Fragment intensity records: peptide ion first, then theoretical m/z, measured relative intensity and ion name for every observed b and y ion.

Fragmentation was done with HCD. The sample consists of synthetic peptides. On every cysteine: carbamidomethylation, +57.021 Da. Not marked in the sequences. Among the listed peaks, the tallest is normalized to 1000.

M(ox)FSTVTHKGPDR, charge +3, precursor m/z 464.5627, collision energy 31
pico 175.119 intens. 320 = y1
pico 286.661 intens. 110 = y5^2
pico 290.146 intens. 30 = y2
pico 295.111 intens. 130 = b2
pico 355.191 intens. 250 = y6^2
pico 382.143 intens. 40 = b3
pico 387.199 intens. 120 = y3
pico 405.714 intens. 290 = y7^2
pico 444.220 intens. 1000 = y4
pico 455.249 intens. 170 = y8^2
pico 505.773 intens. 320 = y9^2
pico 549.289 intens. 970 = y10^2
pico 572.315 intens. 450 = y5
pico 622.823 intens. 260 = y11^2
pico 683.307 intens. 20 = b6
pico 709.374 intens. 140 = y6
pico 810.422 intens. 140 = y7
pico 909.490 intens. 40 = y8

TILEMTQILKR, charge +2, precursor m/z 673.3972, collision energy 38
pico 175.119 intens. 380 = y1
pico 215.139 intens. 1000 = b2
pico 303.214 intens. 120 = y2
pico 328.223 intens. 140 = b3
pico 329.224 intens. 30 = y5^2
pico 379.748 intens. 40 = y6^2
pico 416.298 intens. 150 = y3
pico 445.268 intens. 90 = y7^2
pico 457.266 intens. 60 = b4
pico 509.789 intens. 60 = y8^2
pico 529.382 intens. 160 = y4
pico 566.331 intens. 100 = y9^2
pico 588.306 intens. 20 = b5
pico 657.441 intens. 220 = y5
pico 758.488 intens. 520 = y6
pico 889.529 intens. 760 = y7
pico 1018.571 intens. 780 = y8
pico 1131.655 intens. 940 = y9

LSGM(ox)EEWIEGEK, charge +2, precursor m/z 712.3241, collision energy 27
pico 147.113 intens. 290 = y1
pico 201.123 intens. 590 = b2
pico 258.145 intens. 220 = b3
pico 276.155 intens. 80 = y2
pico 333.177 intens. 970 = y3
pico 405.180 intens. 310 = b4
pico 462.219 intens. 1000 = y4
pico 534.223 intens. 130 = b5
pico 575.304 intens. 630 = y5
pico 583.755 intens. 380 = y9^2
pico 612.266 intens. 460 = y10^2
pico 655.782 intens. 640 = y11^2
pico 663.265 intens. 140 = b6
pico 761.383 intens. 900 = y6
pico 849.345 intens. 180 = b7
pico 890.425 intens. 650 = y7
pico 962.429 intens. 90 = b8
pico 1019.468 intens. 890 = y8
pico 1091.471 intens. 60 = b9
pico 1148.493 intens. 20 = b10
pico 1166.503 intens. 150 = y9
pico 1223.525 intens. 660 = y10
pico 1277.535 intens. 30 = b11
pico 1310.557 intens. 470 = y11

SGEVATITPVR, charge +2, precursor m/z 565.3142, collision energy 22
pico 145.061 intens. 70 = b2
pico 175.119 intens. 30 = y1
pico 274.103 intens. 550 = b3
pico 371.240 intens. 260 = y3
pico 373.172 intens. 420 = b4
pico 428.766 intens. 30 = y8^2
pico 444.209 intens. 380 = b5
pico 472.288 intens. 620 = y4
pico 493.287 intens. 50 = y9^2
pico 545.257 intens. 160 = b6
pico 585.372 intens. 380 = y5
pico 658.341 intens. 100 = b7
pico 686.420 intens. 880 = y6
pico 757.457 intens. 1000 = y7
pico 759.388 intens. 70 = b8
pico 856.525 intens. 250 = y8

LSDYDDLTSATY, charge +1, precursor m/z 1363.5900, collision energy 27
pico 182.081 intens. 20 = y1
pico 201.123 intens. 70 = b2
pico 283.129 intens. 70 = y2
pico 316.150 intens. 180 = b3
pico 354.166 intens. 30 = y3
pico 441.198 intens. 10 = y4
pico 479.214 intens. 190 = b4
pico 542.246 intens. 50 = y5
pico 594.241 intens. 360 = b5
pico 655.330 intens. 50 = y6
pico 709.268 intens. 1000 = b6
pico 822.352 intens. 520 = b7
pico 923.399 intens. 360 = b8
pico 1010.431 intens. 130 = b9
pico 1081.468 intens. 190 = b10
pico 1182.516 intens. 110 = b11

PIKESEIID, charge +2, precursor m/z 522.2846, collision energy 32
pico 134.045 intens. 100 = y1
pico 211.144 intens. 50 = b2
pico 247.129 intens. 290 = y2
pico 339.239 intens. 60 = b3
pico 342.682 intens. 20 = b6^2
pico 399.224 intens. 210 = b7^2
pico 455.766 intens. 30 = b8^2
pico 468.282 intens. 80 = b4
pico 684.356 intens. 350 = b6
pico 797.440 intens. 1000 = b7
pico 833.425 intens. 90 = y7
pico 910.524 intens. 40 = b8
pico 946.509 intens. 20 = y8

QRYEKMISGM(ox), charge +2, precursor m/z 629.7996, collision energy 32
pico 166.053 intens. 1000 = y1
pico 223.075 intens. 390 = y2
pico 285.167 intens. 90 = b2
pico 310.107 intens. 430 = y3
pico 418.708 intens. 130 = b6^2
pico 423.191 intens. 90 = y4
pico 448.230 intens. 50 = b3
pico 475.250 intens. 140 = b7^2
pico 518.766 intens. 80 = b8^2
pico 547.277 intens. 120 = b9^2
pico 577.273 intens. 200 = b4
pico 682.326 intens. 50 = y6
pico 705.368 intens. 570 = b5
pico 836.408 intens. 440 = b6
pico 949.492 intens. 450 = b7
pico 974.432 intens. 30 = y8
pico 1036.524 intens. 140 = b8
pico 1093.546 intens. 180 = b9

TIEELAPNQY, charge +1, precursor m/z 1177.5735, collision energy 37
pico 182.081 intens. 180 = y1
pico 215.139 intens. 1000 = b2
pico 310.140 intens. 430 = y2
pico 344.182 intens. 660 = b3
pico 424.183 intens. 270 = y3
pico 473.224 intens. 510 = b4
pico 521.235 intens. 490 = y4
pico 586.308 intens. 40 = b5
pico 592.273 intens. 100 = y5
pico 657.345 intens. 10 = b6

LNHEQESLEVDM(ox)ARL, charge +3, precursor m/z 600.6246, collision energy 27
pico 132.102 intens. 40 = y1
pico 228.134 intens. 10 = b2
pico 288.203 intens. 80 = y2
pico 311.155 intens. 110 = y5^2
pico 311.651 intens. 40 = b5^2
pico 359.240 intens. 170 = y3
pico 360.689 intens. 190 = y6^2
pico 365.193 intens. 50 = b3
pico 376.172 intens. 60 = b6^2
pico 419.688 intens. 230 = b7^2
pico 425.210 intens. 40 = y7^2
pico 476.230 intens. 130 = b8^2
pico 481.752 intens. 40 = y8^2
pico 494.236 intens. 90 = b4
pico 506.276 intens. 250 = y4
pico 540.751 intens. 170 = b9^2
pico 590.286 intens. 30 = b10^2
pico 621.302 intens. 1000 = y5
pico 622.294 intens. 360 = b5
pico 647.799 intens. 10 = b11^2
pico 720.371 intens. 850 = y6
pico 751.337 intens. 210 = b6
pico 834.886 intens. 20 = b14^2
pico 838.369 intens. 430 = b7
pico 849.413 intens. 650 = y7
pico 951.453 intens. 190 = b8
pico 962.498 intens. 90 = y8
pico 1049.530 intens. 30 = y9
pico 1080.496 intens. 300 = b9
pico 1179.564 intens. 10 = b10